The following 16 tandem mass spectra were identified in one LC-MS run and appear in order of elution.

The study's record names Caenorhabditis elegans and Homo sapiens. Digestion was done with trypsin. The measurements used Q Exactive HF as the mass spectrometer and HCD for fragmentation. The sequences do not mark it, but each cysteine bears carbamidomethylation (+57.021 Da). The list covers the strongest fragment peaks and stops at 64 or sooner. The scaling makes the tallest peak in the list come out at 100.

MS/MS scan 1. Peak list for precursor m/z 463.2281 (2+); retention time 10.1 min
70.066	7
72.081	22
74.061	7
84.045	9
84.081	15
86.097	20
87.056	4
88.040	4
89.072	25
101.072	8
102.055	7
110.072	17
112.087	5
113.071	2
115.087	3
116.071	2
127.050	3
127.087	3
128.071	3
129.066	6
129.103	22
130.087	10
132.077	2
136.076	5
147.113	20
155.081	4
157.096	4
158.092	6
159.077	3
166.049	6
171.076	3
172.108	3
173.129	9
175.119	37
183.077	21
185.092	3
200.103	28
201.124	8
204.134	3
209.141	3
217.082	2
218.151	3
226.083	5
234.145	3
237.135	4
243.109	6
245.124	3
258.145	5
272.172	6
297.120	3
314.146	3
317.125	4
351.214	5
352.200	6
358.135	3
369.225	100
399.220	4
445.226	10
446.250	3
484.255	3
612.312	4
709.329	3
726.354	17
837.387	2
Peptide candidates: {"AQNQDPPR": 0.99}
Marked peaks: 70.066 (immonium P); 84.045 (immonium Q-NH3); 87.056 (immonium N); 88.040 (immonium D); 101.072 (immonium Q); 112.087 (immonium R-NH3); 158.092 (y1-NH3); 172.108 (a2); 175.119 (y1); 183.077 (b2-NH3); 200.103 (b2); 243.109 (QN internal); 272.172 (y2); 297.120 (b3-NH3); 314.146 (b3); 351.214 (y3-H2O); 352.200 (y3-NH3); 358.135 (NQD internal); 369.225 (y3); 484.255 (y4); 612.312 (y5); 709.329 (y6-NH3); 726.354 (y6); 837.387 (y7-NH3)

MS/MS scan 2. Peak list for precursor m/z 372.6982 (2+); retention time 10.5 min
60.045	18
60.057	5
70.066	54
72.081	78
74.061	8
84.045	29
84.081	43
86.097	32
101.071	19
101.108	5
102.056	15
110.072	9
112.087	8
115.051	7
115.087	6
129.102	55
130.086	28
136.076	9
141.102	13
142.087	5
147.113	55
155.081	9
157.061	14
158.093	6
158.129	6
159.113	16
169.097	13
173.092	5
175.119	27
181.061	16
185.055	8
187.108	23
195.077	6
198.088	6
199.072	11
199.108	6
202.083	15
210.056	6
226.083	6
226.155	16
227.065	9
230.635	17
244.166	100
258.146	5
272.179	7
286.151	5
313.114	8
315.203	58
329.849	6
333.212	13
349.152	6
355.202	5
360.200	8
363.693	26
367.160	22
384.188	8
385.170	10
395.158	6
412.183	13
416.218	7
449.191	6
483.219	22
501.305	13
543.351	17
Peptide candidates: {"QDSVAPK": 0.98}
Marked peaks: 60.045 (immonium S); 70.066 (immonium P); 72.081 (immonium V); 84.045 (immonium Q-NH3); 84.081 (immonium K-NH3); 101.071 (a1); 101.108 (immonium K); 129.102 (y1-H2O); 130.086 (y1-NH3); 141.102 (AP-CO internal); 147.113 (y1); 159.113 (SV-CO internal); 169.097 (AP internal); 187.108 (SV internal); 226.083 (b2-H2O); 226.155 (y2-H2O); 227.065 (b2-NH3); 244.166 (y2); 258.146 (SVA internal); 313.114 (b3-H2O); 315.203 (y3); 363.693 (precursor-H2O++); 412.183 (b4-H2O); 483.219 (b5-H2O); 501.305 (y5)

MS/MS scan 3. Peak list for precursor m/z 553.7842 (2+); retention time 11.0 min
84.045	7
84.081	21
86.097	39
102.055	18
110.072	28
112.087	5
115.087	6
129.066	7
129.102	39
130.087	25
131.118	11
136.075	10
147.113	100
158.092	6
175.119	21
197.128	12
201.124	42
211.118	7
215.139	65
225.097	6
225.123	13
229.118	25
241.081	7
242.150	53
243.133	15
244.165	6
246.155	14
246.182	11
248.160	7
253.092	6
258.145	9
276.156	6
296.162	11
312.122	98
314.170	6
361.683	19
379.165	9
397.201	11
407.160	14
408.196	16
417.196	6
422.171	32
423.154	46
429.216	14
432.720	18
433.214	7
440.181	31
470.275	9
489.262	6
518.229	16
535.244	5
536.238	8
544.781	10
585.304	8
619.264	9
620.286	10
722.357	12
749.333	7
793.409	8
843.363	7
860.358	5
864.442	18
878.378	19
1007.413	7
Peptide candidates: {"EIAAHDSHVK": 0.99}
Marked peaks: 84.045 (immonium E-H2O); 84.081 (immonium K-NH3); 86.097 (immonium L/I); 102.055 (a1); 110.072 (immonium H); 129.102 (y1-H2O); 130.087 (y1-NH3); 147.113 (y1); 215.139 (a2); 225.123 (b2-H2O); 243.133 (b2); 246.182 (y2); 296.162 (b3-H2O); 314.170 (b3); 361.683 (y6++); 397.201 (y7++); 432.720 (y8++); 470.275 (y4); 489.262 (y9++); 544.781 (precursor-H2O++); 585.304 (y5); 722.357 (y6); 843.363 (b8-H2O); 864.442 (y8)

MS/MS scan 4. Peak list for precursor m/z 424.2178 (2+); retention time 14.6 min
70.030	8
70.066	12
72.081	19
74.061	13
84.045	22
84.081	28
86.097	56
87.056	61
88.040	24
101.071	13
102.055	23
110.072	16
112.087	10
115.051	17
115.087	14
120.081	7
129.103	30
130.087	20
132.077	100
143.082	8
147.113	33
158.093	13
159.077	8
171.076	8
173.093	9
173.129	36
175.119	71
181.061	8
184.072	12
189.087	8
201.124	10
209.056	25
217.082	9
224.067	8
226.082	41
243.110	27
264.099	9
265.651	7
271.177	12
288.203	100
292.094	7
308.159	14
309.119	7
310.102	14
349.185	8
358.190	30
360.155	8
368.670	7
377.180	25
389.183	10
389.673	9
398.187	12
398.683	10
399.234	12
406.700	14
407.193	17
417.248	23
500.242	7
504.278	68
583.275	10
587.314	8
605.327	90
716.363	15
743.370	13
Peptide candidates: {"NQTSELR": 0.99}
Marked peaks: 74.061 (immonium T); 84.045 (immonium E-H2O); 86.097 (immonium L/I); 87.056 (a1); 101.071 (immonium Q); 102.055 (immonium E); 112.087 (immonium R-NH3); 158.093 (y1-NH3); 171.076 (TS-H2O internal); 175.119 (y1); 189.087 (TS internal); 217.082 (SE internal); 226.082 (b2-NH3); 243.110 (b2); 271.177 (y2-NH3); 288.203 (y2); 358.190 (y6-H2O++); 399.234 (y3-H2O); 417.248 (y3); 504.278 (y4); 587.314 (y5-H2O); 605.327 (y5); 716.363 (y6-NH3)

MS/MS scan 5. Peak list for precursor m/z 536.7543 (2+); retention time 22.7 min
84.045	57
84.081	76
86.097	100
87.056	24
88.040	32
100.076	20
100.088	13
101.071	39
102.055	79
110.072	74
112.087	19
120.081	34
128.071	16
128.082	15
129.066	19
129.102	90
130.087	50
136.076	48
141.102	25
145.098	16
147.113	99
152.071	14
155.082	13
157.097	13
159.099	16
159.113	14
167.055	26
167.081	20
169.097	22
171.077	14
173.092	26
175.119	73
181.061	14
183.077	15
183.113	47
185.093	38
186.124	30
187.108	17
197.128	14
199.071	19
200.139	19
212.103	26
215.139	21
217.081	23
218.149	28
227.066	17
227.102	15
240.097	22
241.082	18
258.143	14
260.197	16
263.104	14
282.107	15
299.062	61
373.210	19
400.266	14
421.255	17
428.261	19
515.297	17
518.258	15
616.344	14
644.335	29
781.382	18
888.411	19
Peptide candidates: {"QVDM[Oxidation]TTYAK": 0.90}
Marked peaks: 84.045 (immonium Q-NH3); 84.081 (immonium K-NH3); 88.040 (immonium D); 101.071 (a1); 129.102 (y1-H2O); 130.087 (y1-NH3); 136.076 (immonium Y); 147.113 (y1); 200.139 (a2); 218.149 (y2)

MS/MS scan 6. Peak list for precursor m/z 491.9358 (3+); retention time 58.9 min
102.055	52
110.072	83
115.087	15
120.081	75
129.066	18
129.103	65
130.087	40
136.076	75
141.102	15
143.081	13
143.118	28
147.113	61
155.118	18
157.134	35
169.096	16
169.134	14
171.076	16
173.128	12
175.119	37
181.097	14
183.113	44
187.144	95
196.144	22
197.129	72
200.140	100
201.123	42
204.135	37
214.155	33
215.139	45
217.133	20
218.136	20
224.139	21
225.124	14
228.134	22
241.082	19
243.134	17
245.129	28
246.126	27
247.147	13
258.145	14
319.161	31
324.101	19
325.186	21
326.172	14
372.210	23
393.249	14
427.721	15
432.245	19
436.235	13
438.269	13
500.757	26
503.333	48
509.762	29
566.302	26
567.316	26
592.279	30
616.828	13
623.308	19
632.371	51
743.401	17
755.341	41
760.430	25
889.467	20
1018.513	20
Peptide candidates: {"QLTLEEQESLRK": 0.99}
Marked peaks: 102.055 (immonium E); 129.103 (y1-H2O); 130.087 (y1-NH3); 147.113 (y1); 200.140 (y3-NH3++); 214.155 (a2); 224.139 (b2-H2O); 225.124 (b2-NH3); 325.186 (b3-H2O); 326.172 (b3-NH3); 372.210 (y6-NH3++); 436.235 (y7-H2O++); 438.269 (b4-H2O); 500.757 (y8-H2O++); 503.333 (y4); 509.762 (y8++); 566.302 (y9++); 567.316 (b5-H2O); 616.828 (y10++); 632.371 (y5); 743.401 (y6-NH3); 760.430 (y6); 889.467 (y7); 1018.513 (y8)

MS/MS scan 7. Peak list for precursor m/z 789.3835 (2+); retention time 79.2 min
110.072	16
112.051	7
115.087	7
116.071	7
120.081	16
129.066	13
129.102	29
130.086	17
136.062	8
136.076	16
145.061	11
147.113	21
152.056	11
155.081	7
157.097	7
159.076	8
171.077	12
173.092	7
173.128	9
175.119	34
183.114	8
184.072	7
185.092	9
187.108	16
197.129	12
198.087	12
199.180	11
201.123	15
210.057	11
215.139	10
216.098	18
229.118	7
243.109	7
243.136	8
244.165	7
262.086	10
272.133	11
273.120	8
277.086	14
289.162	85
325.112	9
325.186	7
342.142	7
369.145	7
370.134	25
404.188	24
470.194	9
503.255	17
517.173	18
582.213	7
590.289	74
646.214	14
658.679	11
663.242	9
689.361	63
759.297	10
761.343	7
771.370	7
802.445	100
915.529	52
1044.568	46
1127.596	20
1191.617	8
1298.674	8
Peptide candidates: {"SGAGNM[Oxidation]EIIVSVDNR": 0.99}
Marked peaks: 129.066 (GA internal); 145.061 (b2); 175.119 (y1); 187.108 (VS internal); 198.087 (b3-H2O); 215.139 (EI-CO internal); 216.098 (b3); 243.109 (AGN internal); 243.136 (EI internal); 262.086 (NM[Oxidation] internal); 272.133 (y2-NH3); 273.120 (b4); 277.086 (M[Oxidation]E internal); 289.162 (y2); 370.134 (b5-NH3); 404.188 (y3); 503.255 (y4); 517.173 (b6-NH3); 590.289 (y5); 646.214 (b7-NH3); 663.242 (b7); 689.361 (y6); 759.297 (b8-NH3); 802.445 (y7); 915.529 (y8); 1044.568 (y9); 1191.617 (y10); 1298.674 (y12-CH4SO)

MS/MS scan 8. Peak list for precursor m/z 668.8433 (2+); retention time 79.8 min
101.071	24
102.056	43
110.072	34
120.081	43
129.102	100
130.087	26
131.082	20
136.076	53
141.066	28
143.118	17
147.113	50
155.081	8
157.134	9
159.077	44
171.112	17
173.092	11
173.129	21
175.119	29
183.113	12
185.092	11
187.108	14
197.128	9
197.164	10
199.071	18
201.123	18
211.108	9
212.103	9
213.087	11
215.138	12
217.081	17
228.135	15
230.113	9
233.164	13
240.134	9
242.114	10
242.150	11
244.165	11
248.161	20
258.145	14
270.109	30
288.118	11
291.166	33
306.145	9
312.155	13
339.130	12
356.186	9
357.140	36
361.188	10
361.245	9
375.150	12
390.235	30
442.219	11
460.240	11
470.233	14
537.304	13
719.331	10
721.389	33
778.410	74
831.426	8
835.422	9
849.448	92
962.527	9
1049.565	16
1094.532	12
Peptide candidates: {"GTESIAGPSFVGSK": 0.99}
Marked peaks: 102.056 (immonium E); 120.081 (immonium F); 129.102 (y1-H2O); 130.087 (y1-NH3); 131.082 (a2); 141.066 (b2-H2O); 147.113 (y1); 155.081 (GP internal); 159.077 (b2); 173.129 (SI-CO internal); 183.113 (SI-H2O internal); 185.092 (PS internal); 199.071 (ES-H2O internal); 201.123 (SI internal); 217.081 (ES internal); 242.114 (GPS internal); 242.150 (IAG internal); 270.109 (b3-H2O); 288.118 (b3); 291.166 (y3); 357.140 (b4-H2O); 375.150 (b4); 390.235 (y4); 537.304 (y5); 721.389 (y7); 778.410 (y8); 849.448 (y9); 962.527 (y10); 1049.565 (y11)

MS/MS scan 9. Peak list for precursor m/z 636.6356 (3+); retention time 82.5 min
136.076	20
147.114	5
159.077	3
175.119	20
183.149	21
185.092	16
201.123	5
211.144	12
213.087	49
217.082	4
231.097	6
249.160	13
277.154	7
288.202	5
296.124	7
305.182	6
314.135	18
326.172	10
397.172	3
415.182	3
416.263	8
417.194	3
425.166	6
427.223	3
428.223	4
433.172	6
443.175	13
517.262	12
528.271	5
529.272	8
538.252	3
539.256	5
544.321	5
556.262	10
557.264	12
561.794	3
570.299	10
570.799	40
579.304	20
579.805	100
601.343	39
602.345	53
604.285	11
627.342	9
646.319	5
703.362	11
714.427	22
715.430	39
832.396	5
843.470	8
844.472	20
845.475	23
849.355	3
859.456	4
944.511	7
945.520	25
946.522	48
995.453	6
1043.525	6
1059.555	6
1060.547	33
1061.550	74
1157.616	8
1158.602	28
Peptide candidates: {"LTDSPGYDAEGVVSPDGTK": 0.90}
Marked peaks: 136.076 (immonium Y); 147.114 (y1); 305.182 (y3); 417.194 (b4); 517.262 (y5); 604.285 (y6); 703.362 (y7); 849.355 (b8); 859.456 (y9)
Likely also present: LPDTELGQQIR [z=2] - 175.119 (y1); 211.144 (b2); 288.202 (y2); 326.172 (b3); 416.263 (y3); 544.321 (y4); 556.262 (b5); 601.343 (y5); 714.427 (y6); 843.470 (y7); 944.511 (y8)

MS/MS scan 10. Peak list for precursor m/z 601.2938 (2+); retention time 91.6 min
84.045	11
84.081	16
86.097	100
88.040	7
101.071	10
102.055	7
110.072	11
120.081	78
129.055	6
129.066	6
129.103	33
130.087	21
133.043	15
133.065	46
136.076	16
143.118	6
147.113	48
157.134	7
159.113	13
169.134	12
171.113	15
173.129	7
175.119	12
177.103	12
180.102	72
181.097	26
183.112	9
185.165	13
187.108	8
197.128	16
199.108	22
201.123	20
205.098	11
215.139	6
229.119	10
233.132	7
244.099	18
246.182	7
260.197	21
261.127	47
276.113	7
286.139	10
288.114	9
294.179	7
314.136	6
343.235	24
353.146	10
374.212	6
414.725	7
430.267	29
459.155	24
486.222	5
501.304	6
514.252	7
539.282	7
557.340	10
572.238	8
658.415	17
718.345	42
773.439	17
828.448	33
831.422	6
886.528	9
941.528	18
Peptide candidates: {"GDPTIPMDDIK": 0.90}
Marked peaks: 84.081 (immonium K-NH3); 86.097 (immonium L/I); 88.040 (immonium D); 129.103 (y1-H2O); 130.087 (y1-NH3); 147.113 (y1); 260.197 (y2); 314.136 (DPT internal); 353.146 (b4-H2O); 459.155 (PMDD internal); 572.238 (PMDDI internal); 718.345 (y6); 831.422 (y7)

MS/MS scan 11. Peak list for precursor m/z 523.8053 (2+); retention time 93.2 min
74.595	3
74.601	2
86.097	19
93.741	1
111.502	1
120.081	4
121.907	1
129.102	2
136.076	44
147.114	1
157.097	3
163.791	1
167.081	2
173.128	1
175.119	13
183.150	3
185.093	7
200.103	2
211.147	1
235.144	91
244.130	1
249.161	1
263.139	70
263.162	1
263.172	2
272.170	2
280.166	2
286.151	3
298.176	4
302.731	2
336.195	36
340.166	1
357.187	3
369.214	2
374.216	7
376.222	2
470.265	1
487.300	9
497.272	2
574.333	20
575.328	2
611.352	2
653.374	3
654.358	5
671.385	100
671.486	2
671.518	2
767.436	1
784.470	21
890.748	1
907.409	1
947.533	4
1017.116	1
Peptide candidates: {"VYLPSIAQR": 0.99}
Marked peaks: 86.097 (immonium L/I); 136.076 (immonium Y); 157.097 (PS-CO internal); 167.081 (PS-H2O internal); 175.119 (y1); 183.150 (LP-CO internal); 185.093 (PS internal); 200.103 (AQ internal); 211.147 (LP internal); 235.144 (a2); 263.139 (b2); 280.166 (LPS-H2O internal); 286.151 (y2-NH3); 298.176 (LPS internal); 336.195 (y6++); 357.187 (y3-NH3); 369.214 (PSIA internal); 374.216 (y3); 376.222 (b3); 487.300 (y4); 497.272 (PSIAQ internal); 574.333 (y5); 653.374 (y6-H2O); 654.358 (y6-NH3); 671.385 (y6); 767.436 (y7-NH3); 784.470 (y7); 947.533 (y8)

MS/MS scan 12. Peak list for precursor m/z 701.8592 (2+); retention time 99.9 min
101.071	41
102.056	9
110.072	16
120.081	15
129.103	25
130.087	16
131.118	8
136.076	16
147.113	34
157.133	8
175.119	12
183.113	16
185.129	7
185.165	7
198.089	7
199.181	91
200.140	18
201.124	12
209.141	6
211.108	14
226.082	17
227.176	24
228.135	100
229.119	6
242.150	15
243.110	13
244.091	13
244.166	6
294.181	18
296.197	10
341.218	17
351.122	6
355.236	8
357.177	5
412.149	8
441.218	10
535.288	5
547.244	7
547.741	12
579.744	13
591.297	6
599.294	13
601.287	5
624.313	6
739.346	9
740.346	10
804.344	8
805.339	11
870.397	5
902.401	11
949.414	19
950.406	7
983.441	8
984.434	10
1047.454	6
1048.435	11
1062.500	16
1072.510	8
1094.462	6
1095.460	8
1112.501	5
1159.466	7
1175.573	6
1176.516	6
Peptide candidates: {"LNILNEDDDTIK": 0.90}
Marked peaks: 102.056 (immonium E); 129.103 (y1-H2O); 130.087 (y1-NH3); 147.113 (y1); 200.140 (a2); 211.108 (b2-NH3); 228.135 (b2); 341.218 (b3); 357.177 (LNE internal); 591.297 (y5); 949.414 (y8); 1062.500 (y9); 1175.573 (y10)

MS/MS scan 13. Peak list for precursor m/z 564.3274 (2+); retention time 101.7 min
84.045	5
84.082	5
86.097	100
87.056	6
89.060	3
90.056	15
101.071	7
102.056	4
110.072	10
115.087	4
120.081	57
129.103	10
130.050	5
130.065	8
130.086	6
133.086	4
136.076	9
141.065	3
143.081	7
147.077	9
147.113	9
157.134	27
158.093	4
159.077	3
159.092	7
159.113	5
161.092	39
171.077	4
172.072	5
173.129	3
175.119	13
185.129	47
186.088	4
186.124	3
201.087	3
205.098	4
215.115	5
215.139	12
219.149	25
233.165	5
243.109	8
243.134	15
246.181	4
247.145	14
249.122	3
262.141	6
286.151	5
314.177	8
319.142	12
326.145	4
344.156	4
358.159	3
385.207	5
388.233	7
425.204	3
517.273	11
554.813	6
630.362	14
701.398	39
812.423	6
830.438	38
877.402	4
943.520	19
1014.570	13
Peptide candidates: {"IAIEAIENVR": 0.99}
Marked peaks: 84.045 (immonium E-H2O); 86.097 (immonium L/I); 87.056 (immonium N); 102.056 (immonium E); 157.134 (a2); 158.093 (y1-NH3); 175.119 (y1); 185.129 (b2); 201.087 (EA internal); 215.139 (IE-CO internal); 243.134 (IE internal); 385.207 (AIEA internal); 388.233 (y3); 517.273 (y4); 630.362 (y5); 701.398 (y6); 812.423 (y7-H2O); 830.438 (y7); 943.520 (y8); 1014.570 (y9)

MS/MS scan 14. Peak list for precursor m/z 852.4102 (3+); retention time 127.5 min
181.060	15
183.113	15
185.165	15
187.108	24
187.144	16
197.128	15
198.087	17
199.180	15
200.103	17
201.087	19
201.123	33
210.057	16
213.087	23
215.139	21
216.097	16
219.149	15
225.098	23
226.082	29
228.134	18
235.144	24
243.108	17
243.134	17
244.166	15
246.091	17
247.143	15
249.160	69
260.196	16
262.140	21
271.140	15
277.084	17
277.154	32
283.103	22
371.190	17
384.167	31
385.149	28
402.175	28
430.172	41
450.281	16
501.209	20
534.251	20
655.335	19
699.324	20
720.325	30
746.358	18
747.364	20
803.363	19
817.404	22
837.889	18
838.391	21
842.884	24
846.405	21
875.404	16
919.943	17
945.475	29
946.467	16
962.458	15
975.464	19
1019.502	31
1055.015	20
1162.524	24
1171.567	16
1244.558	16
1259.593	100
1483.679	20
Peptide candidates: {"QNGFAAQIEISHPAEIEWSNADK": 0.99}
Marked peaks: 225.098 (b2-H2O); 226.082 (b2-NH3); 243.108 (b2); 262.140 (y2); 271.140 (AAQ internal); 283.103 (b3-NH3); 371.190 (QIE internal); 430.172 (b4-NH3); 501.209 (b5-NH3); 534.251 (y5); 699.324 (b7-H2O); 720.325 (y6); 846.405 (precursor-H2O+++); 919.943 (y16++); 962.458 (y8); 975.464 (y17-NH3++); 1019.502 (y18++); 1055.015 (b19++); 1162.524 (y10); 1259.593 (y11); 1483.679 (y13)

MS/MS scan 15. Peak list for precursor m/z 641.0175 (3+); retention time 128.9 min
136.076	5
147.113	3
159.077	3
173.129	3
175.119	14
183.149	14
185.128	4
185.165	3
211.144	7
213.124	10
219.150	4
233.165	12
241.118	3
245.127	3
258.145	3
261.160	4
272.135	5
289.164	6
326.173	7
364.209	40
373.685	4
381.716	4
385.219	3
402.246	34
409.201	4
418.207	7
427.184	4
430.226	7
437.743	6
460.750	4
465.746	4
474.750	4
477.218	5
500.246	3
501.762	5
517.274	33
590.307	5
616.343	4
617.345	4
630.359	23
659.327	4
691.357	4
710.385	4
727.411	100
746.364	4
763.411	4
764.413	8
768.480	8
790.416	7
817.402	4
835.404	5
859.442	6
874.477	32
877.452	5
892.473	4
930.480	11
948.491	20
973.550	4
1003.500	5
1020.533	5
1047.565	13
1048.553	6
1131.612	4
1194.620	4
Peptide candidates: {"LPNHQTVSAVFPLDLNR": 0.99}
Marked peaks: 159.077 (SA internal); 175.119 (y1); 183.149 (a2); 211.144 (b2); 245.127 (FP internal); 258.145 (VSA internal); 272.135 (y2-NH3); 289.164 (y2); 326.173 (PLD internal); 364.209 (y6++); 385.219 (y3-NH3); 402.246 (y3); 430.226 (b8-H2O++); 437.743 (y7++); 465.746 (b9-H2O++); 474.750 (b9++); 477.218 (PNHQ internal); 500.246 (y4-NH3); 517.274 (y4); 590.307 (b5); 630.359 (y5); 691.357 (b6); 710.385 (y6-NH3); 727.411 (y6); 790.416 (b7); 859.442 (b8-H2O); 874.477 (y7); 877.452 (b8); 930.480 (b9-H2O); 948.491 (b9); 973.550 (y8); 1047.565 (b10); 1131.612 (y10); 1194.620 (b11)

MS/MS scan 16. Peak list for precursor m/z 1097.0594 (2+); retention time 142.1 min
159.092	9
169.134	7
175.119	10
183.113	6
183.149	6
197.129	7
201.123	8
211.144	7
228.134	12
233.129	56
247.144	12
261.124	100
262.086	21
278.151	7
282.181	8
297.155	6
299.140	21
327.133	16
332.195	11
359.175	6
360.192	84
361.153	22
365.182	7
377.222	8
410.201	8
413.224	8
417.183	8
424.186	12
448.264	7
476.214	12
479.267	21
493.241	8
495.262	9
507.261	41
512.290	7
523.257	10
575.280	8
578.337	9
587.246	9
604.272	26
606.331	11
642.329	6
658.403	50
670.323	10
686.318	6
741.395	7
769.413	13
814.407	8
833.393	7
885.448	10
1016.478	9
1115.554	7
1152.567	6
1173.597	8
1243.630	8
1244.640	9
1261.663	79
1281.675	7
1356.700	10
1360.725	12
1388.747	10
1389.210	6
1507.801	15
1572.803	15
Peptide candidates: {"YYPYVFVPSYQQPIAMVK": 0.99}
Marked peaks: 282.181 (PIA internal); 299.140 (a2); 327.133 (b2); 360.192 (y3-NH3); 377.222 (y3); 413.224 (PIAM internal); 424.186 (b3); 448.264 (y4); 476.214 (PSYQ internal); 507.261 (PYVF internal); 512.290 (PIAMV internal); 523.257 (YPYV internal); 587.246 (b4); 604.272 (PSYQQ internal); 606.331 (PYVFV internal); 658.403 (y6); 686.318 (b5); 769.413 (y7-NH3); 833.393 (b6); 1243.630 (y11-H2O); 1244.640 (y11-NH3); 1261.663 (y11); 1360.725 (y12); 1507.801 (y13)